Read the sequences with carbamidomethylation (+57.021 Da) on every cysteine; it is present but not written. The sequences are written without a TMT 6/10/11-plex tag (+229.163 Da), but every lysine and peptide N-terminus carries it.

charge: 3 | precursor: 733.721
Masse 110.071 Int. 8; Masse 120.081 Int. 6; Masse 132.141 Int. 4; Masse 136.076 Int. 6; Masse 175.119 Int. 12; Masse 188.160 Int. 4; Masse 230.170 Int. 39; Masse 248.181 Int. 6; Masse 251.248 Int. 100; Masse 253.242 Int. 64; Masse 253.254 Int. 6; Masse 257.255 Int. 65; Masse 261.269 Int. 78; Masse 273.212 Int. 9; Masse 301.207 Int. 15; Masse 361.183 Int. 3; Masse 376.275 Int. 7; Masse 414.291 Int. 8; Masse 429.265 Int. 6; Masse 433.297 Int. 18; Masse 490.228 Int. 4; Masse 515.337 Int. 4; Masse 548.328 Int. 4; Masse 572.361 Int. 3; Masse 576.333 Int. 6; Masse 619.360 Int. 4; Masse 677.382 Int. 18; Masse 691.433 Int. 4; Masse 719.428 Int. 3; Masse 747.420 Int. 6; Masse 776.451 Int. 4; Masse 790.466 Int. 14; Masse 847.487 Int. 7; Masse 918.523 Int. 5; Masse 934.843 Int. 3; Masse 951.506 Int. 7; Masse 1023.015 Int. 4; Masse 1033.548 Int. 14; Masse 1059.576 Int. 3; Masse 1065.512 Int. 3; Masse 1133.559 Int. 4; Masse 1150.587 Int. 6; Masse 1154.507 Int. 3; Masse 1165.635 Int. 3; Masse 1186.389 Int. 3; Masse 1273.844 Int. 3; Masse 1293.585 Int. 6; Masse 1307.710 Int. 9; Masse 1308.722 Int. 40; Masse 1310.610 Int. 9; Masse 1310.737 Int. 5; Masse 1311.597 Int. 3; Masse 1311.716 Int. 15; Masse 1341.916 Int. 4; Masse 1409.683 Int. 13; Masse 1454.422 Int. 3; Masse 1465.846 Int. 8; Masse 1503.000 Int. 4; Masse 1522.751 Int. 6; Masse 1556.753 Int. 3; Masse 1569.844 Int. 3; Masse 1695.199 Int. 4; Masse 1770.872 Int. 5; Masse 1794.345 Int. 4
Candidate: AGAFTLVCSSKEEADR
Chance of being right: 99%
Alternative assignments: none in contention
Chemical formula: C88[13C]8H157N23[15N]2O31S | Theoretical neutral mass: 2198.1407 Da | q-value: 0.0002 | Protein: Aspartate aminotransferase (MGAL_10B071831, A0A8B6G9A0) | Protein positions: 286-301 | Species: Mytilus galloprovincialis | Order not shown by the fragments: G2-A3, S9-E12, A14-D15
Matched peaks:
175.119 y1+ +R
361.183 y3+ +AD
490.228 y4+ +E
1150.587 y8+
1310.610 y9+ +C
1409.683 y10+ +V
1522.751 y11+ +L
1770.872 y13+ +FT
301.207 b1+ +A
429.265 b3+ +GA
576.333 b4+ +F
677.382 b5+ +T
790.466 b6+ +L
1133.559 y8-NH3+
1293.585 y9-NH3+
273.212 a1+
120.081 imm F
230.170 whole tag

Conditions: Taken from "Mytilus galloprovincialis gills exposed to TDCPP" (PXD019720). The material is from Mytilus galloprovincialis. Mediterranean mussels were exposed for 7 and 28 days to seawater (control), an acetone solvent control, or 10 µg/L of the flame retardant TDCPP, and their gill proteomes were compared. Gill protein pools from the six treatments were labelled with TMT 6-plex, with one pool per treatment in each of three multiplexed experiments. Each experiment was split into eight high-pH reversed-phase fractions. Conditions of this sample: run type: fraction series; material: gills; mixed conditions: control, solvent control (acetone) and TDCPP 10 µg/L at 7 and 28 days; extract: high pH reversed-phase peptide fraction; fraction: fraction 6. Protease: trypsin. Tandem mass spectra were obtained on LTQ Orbitrap Elite.